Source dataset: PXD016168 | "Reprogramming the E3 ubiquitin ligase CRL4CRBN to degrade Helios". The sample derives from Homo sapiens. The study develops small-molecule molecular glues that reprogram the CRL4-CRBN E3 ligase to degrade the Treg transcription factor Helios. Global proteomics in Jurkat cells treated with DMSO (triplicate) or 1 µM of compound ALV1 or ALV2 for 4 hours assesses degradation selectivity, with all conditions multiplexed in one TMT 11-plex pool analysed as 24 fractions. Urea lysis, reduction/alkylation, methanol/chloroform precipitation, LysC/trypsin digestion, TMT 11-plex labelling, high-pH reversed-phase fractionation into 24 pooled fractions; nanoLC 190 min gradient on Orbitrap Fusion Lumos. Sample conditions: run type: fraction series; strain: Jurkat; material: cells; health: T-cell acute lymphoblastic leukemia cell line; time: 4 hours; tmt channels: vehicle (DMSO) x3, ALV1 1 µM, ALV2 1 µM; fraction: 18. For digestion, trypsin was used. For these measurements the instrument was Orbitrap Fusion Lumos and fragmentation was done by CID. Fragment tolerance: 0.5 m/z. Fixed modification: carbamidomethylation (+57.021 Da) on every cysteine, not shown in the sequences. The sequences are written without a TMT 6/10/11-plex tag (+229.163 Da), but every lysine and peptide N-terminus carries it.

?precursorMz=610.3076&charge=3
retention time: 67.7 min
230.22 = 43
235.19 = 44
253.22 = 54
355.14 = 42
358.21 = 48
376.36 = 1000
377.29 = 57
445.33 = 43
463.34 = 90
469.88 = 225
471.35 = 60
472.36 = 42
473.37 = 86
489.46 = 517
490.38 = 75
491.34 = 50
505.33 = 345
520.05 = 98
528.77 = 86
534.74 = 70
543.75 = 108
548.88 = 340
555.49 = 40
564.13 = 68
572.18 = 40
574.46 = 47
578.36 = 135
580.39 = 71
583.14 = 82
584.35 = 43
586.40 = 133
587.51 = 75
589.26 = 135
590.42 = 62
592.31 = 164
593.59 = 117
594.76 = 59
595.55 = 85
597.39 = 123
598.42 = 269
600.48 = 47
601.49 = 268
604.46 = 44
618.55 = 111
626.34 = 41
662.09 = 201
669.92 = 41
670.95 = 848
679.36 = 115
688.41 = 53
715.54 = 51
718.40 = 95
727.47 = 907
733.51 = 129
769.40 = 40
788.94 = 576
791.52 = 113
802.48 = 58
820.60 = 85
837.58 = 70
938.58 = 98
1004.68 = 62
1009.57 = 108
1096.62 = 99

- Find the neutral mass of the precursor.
  By the relation M = (m/z − 1.00728) × 3, M is 1827.901 Da.

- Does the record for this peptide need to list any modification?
  Yes. The peptide carries the following: oxidation on M6.

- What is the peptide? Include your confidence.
  MTAEEM[Oxidation]ASDELK
ID confidence: very high, 99%

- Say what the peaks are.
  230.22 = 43 n/a
235.19 = 44 n/a
253.22 = 54 n/a
355.14 = 42 n/a
358.21 = 48 n/a
376.36 = 1000 y1
377.29 = 57 y1 M+1
445.33 = 43 n/a
463.34 = 90 n/a
469.88 = 225 b6(2+)
471.35 = 60 n/a
472.36 = 42 n/a
473.37 = 86 n/a
489.46 = 517 y2
490.38 = 75 y2 M+1
491.34 = 50 n/a
505.33 = 345 b7(2+) or a3
520.05 = 98 y7(2+)
528.77 = 86 n/a
534.74 = 70 n/a
543.75 = 108 n/a
548.88 = 340 b8(2+)
555.49 = 40 n/a
564.13 = 68 n/a
572.18 = 40 n/a
574.46 = 47 n/a
578.36 = 135 n/a
580.39 = 71 n/a
583.14 = 82 n/a
584.35 = 43 n/a
586.40 = 133 n/a
587.51 = 75 n/a
589.26 = 135 n/a
590.42 = 62 n/a
592.31 = 164 n/a
593.59 = 117 n/a
594.76 = 59 n/a
595.55 = 85 n/a
597.39 = 123 b9-H2O(2+)
598.42 = 269 n/a
600.48 = 47 y3-H2O
601.49 = 268 y3-NH3
604.46 = 44 n/a
618.55 = 111 y3
626.34 = 41 n/a
662.09 = 201 b10-H2O(2+)
669.92 = 41 n/a
670.95 = 848 b10(2+)
679.36 = 115 n/a
688.41 = 53 n/a
715.54 = 51 y4-H2O
718.40 = 95 b11-H2O(2+)
727.47 = 907 b11(2+)
733.51 = 129 y4
769.40 = 40 n/a
788.94 = 576 n/a
791.52 = 113 b5
802.48 = 58 y5-H2O
820.60 = 85 y5
837.58 = 70 n/a
938.58 = 98 b6
1004.68 = 62 n/a
1009.57 = 108 b7
1096.62 = 99 b8

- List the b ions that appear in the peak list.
  b5, b6, b7, b8, b10 and b11.